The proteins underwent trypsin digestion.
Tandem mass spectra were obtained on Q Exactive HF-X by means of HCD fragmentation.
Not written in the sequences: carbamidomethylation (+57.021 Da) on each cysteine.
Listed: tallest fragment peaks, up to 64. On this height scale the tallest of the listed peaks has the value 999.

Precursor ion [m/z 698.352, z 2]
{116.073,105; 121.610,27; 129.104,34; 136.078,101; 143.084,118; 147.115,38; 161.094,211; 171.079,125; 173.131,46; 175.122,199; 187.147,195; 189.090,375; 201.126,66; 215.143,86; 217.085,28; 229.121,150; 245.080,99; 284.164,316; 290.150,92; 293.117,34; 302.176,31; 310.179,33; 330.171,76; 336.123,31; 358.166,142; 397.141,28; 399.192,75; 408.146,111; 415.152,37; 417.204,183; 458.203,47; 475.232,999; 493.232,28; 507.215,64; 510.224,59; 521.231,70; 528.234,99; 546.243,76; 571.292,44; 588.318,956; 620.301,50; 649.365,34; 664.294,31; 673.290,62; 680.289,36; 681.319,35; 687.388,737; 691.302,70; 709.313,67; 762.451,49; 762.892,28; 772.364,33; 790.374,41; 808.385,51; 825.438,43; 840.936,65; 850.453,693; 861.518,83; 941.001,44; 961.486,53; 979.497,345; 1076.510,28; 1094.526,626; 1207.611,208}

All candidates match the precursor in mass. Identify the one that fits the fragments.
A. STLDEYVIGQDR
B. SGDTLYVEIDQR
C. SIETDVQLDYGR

Option A, STLDEYVIGQDR. The counts of b and y ions that match are 15 for A, 1 for B and 6 for C.

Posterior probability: 99%
Annotated peaks:
* 136.078 = immonium Y
* 161.094 = a2+
* 171.079 = b2-H2O+
* 175.122 = y1+
* 187.147 = int TL-CO
* 189.090 = b2+
* 201.126 = int LD-CO
* 215.143 = int TL
* 217.085 = int DE-CO
* 229.121 = int LD
* 245.080 = int DE
* 284.164 = b3-H2O+
* 290.150 = y2+
* 293.117 = int EY
* 302.176 = b3+
* 330.171 = int TLD
* 358.166 = int LDE
* 399.192 = b4-H2O+
* 408.146 = int DEY
* 417.204 = b4+
* 458.203 = y4-NH3+
* 475.232 = y4+
* 507.215 = int DEYV
* 521.231 = int LDEY
* 528.234 = b5-H2O+
* 546.243 = b5+
* 571.292 = y5-NH3+
* 588.318 = y5+
* 681.319 = a6+
* 687.388 = y6+
* 691.302 = b6-H2O+
* 709.313 = b6+
* 790.374 = b7-H2O+
* 808.385 = b7+
* 850.453 = y7+
* 961.486 = y8-H2O+
* 979.497 = y8+
* 1076.510 = y9-H2O+
* 1094.526 = y9+
* 1207.611 = y10+